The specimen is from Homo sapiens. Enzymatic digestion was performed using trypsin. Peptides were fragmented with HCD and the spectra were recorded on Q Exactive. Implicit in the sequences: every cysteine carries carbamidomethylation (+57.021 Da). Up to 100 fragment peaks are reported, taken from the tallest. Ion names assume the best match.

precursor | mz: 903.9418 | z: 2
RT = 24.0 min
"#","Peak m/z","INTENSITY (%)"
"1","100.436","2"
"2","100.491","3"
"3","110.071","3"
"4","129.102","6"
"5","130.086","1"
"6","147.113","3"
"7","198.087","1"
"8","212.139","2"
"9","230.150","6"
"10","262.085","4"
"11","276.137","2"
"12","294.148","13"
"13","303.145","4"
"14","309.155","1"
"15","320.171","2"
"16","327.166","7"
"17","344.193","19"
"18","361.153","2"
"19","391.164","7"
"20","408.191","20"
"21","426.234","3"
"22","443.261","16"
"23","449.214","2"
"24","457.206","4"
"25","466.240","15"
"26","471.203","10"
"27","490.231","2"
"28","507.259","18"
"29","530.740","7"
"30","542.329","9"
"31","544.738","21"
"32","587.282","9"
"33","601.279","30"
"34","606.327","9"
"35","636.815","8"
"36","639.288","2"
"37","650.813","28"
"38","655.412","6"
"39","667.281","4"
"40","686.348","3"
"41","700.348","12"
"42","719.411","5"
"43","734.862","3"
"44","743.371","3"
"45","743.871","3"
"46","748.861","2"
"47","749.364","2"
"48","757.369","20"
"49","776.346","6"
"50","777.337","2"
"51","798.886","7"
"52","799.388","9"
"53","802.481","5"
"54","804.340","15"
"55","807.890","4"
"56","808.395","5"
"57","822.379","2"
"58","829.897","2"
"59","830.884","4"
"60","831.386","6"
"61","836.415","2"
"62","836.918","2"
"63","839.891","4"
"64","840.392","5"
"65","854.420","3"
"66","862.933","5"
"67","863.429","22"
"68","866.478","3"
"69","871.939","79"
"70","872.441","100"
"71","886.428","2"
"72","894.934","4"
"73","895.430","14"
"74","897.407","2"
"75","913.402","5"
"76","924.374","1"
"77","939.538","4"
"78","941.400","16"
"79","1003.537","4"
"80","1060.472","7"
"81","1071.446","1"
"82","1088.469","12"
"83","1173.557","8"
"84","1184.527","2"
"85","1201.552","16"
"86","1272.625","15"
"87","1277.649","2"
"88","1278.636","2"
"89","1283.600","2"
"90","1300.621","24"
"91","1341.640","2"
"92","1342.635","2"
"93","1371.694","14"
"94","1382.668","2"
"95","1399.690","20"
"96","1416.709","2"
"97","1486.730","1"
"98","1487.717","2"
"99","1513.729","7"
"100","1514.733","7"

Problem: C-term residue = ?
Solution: It is lysine (K).

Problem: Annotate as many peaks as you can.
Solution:
147.113 y1 +K
294.148 y2 +M[+15.9949]
408.191 y3 +N
507.259 y4 +V
606.327 y5 +V
719.411 y6 +L
866.478 y7 +F
1003.537 y8 +H
1487.717 y11 +EW[+31.9898]H
320.171 b2 +YR
449.214 b3 +E
667.281 b4 +W[+31.9898]
804.340 b5 +H
941.400 b6 +H
471.203 b6++
1088.469 b7 +F
544.738 b7++
1201.552 b8 +L
601.279 b8++
1300.621 b9 +V
650.813 b9++
1399.690 b10 +V
700.348 b10++
1513.729 b11 +N
757.369 b11++
830.884 b12++ +M[+15.9949]
129.102 y1-H2O
130.086 y1-NH3
230.150 y2-CH4SO
276.137 y2-H2O
344.193 y3-CH4SO
391.164 y3-NH3
443.261 y4-CH4SO
490.231 y4-NH3
542.329 y5-CH4SO
655.412 y6-CH4SO
802.481 y7-CH4SO
939.538 y8-CH4SO
1341.640 y10-NH3
303.145 b2-NH3
924.374 b6-NH3
1071.446 b7-NH3
1184.527 b8-NH3
1283.600 b9-NH3
1382.668 b10-NH3
748.861 b11-NH3++
822.379 b12-NH3++
639.288 a4
776.346 a5
913.402 a6
1060.472 a7
1173.557 a8
1272.625 a9
1371.694 a10
871.939 prec-CH4SO++
894.934 prec-H2O++
895.430 prec-NH3++
262.085 internal NM[+15.9949]
361.153 internal VNM[+15.9949]
110.071 Imm-H
749.364 b11-NH3++ 13C
831.386 b12++ 13C
872.441 prec-CH4SO++ 13C
1342.635 y10-NH3 13C
1514.733 b11 13C

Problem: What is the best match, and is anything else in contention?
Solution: YREW[+31.9898]HHFLVVNM[+15.9949]K, probability 0.90

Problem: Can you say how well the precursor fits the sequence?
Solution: By calculation the m/z is 903.9409, which means an error of +1.0 ppm.

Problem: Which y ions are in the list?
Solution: y1, y2, y3, y4, y5, y6, y7, y8 and y11.

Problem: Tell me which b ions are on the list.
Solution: b2, b3, b4, b5, b6, b7, b8, b9, b10, b11 and b12.